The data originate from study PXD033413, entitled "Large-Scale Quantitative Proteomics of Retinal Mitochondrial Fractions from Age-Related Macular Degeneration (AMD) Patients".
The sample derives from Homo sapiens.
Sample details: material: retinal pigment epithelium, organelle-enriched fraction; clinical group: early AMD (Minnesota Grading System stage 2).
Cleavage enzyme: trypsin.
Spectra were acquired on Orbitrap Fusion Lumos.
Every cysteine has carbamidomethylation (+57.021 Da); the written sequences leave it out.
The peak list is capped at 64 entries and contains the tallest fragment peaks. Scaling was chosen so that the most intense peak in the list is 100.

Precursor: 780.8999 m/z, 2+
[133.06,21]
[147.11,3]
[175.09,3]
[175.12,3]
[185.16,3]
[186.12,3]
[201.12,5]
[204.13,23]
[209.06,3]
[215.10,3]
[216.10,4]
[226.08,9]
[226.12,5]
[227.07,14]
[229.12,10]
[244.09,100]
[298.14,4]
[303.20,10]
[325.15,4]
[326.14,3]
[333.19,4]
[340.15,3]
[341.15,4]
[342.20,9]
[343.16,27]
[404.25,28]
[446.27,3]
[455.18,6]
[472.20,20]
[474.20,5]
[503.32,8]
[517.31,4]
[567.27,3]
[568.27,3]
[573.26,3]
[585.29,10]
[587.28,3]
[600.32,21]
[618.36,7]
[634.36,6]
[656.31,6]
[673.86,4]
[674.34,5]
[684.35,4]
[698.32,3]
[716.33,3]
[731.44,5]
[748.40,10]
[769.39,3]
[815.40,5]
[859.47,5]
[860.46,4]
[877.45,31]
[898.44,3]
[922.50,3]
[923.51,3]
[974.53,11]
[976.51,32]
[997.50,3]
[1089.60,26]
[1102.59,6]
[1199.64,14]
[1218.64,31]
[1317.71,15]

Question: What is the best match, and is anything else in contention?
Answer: DQVELVENMVTVGK (almost certain, 99%)

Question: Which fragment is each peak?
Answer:
- y1, 147.11
- y2, 204.13
- y3, 303.20
- y4, 404.25
- y5, 503.32
- y6, 634.36
- y7, 748.40
- y8, 877.45
- y9, 976.51
- y10, 1089.60
- y11, 1218.64
- y12, 1317.71
- b2, 244.09
- b3, 343.16
- b4, 472.20
- b5, 585.29
- b6, 684.35
- y2-H2O, 186.12
- b2-H2O, 226.08
- b2-NH3, 227.07
- b3-H2O, 325.15
- b3-NH3, 326.14
- b4-NH3, 455.18
- b5-H2O, 567.27
- b5-NH3, 568.27
- a2, 216.10
- int(VT), 201.12
- int(VE), 229.12
- int(VEL), 342.20
- int(VENM), 474.20

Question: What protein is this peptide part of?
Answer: Adenosine 5'-monophosphoramidase HINT3 (HINT3, Q9NQE9), residues 102 to 115.

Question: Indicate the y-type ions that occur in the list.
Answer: y1, y2, y3, y4, y5, y6, y7, y8, y9, y10, y11 and y12.

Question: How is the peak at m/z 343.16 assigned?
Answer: Peak m/z 343.16 -> b3: the first 3 residues (DQV), charge 1+.